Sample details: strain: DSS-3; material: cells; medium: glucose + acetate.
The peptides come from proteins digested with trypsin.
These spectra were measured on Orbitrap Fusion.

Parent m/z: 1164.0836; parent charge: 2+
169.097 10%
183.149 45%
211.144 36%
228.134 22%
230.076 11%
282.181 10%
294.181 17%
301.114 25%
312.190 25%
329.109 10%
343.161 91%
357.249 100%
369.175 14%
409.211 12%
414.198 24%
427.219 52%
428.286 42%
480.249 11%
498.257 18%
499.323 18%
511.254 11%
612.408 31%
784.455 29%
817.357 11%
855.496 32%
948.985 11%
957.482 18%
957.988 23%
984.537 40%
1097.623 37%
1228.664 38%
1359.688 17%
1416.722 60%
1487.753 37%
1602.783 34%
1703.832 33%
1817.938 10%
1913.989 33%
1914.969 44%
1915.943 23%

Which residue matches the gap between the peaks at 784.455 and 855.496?
Gap 71.041: alanine (A), residue mass 71.037.

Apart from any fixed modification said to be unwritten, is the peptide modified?
No modifications to list.

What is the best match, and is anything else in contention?
LNDAPLTDAGMMIEAGDLAAPIK
P(correct): 0.99

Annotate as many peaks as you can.
y3 +PIK = 357.249 | y4 +A = 428.286 | y5 +A = 499.323 | y6 +L = 612.408 | y8 +GD = 784.455 | y9 +A = 855.496 | y10 +E = 984.537 | y11 +I = 1097.623 | y12 +M = 1228.664 | y13 +M = 1359.688 | y14 +G = 1416.722 | y15 +A = 1487.753 | y16 +D = 1602.783 | y17 +T = 1703.832 | y19 2+ +PL = 957.482 | b2 +LN = 228.134 | b3 +D = 343.161 | b4 +A = 414.198 | b5 +P = 511.254 | int(AP) = 169.097 | int(PL-CO) = 183.149 | int(PL) = 211.144 | int(ND) = 230.076 | int(APL) = 282.181 | int(PLT-H2O) = 294.181 | int(NDA) = 301.114 | int(PLT) = 312.190 | int(PLTD) = 427.219 | int(PLTDA) = 498.257 | y19 2+ isotope = 957.988

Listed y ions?
y3, y4, y5, y6, y8, y9, y10, y11, y12, y13, y14, y15, y16, y17 and y19.

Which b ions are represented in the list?
b2, b3, b4 and b5.